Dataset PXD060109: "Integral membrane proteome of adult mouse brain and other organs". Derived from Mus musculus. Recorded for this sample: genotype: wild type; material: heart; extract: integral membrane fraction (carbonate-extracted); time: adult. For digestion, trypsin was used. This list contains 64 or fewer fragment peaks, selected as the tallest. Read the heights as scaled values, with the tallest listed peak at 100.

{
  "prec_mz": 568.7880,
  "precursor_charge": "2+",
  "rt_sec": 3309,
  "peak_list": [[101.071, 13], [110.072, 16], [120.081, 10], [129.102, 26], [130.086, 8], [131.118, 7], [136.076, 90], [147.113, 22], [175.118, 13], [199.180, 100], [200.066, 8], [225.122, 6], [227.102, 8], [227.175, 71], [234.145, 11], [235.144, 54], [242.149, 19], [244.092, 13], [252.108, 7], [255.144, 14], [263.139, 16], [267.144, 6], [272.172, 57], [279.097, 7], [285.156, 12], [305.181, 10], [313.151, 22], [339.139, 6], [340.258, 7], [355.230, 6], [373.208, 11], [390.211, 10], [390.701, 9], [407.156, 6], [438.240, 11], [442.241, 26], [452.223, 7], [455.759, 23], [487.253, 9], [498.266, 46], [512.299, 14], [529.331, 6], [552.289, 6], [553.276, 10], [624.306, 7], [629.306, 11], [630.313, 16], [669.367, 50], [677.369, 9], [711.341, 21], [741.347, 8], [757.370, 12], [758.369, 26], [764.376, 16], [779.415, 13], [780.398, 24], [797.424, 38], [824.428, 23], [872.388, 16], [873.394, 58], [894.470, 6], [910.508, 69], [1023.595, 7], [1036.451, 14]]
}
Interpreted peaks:
147.113,y1
373.208,y3
487.253,y4
624.306,y5
711.341,y6
824.428,y7
200.066,b2
313.151,b3
764.376,b7
129.102,y1-18
130.086,y1-17
285.156,a3
110.072,immonium H
Leading candidate: [Formyl]-NGLLSHNPEK [35%]; or other [65%]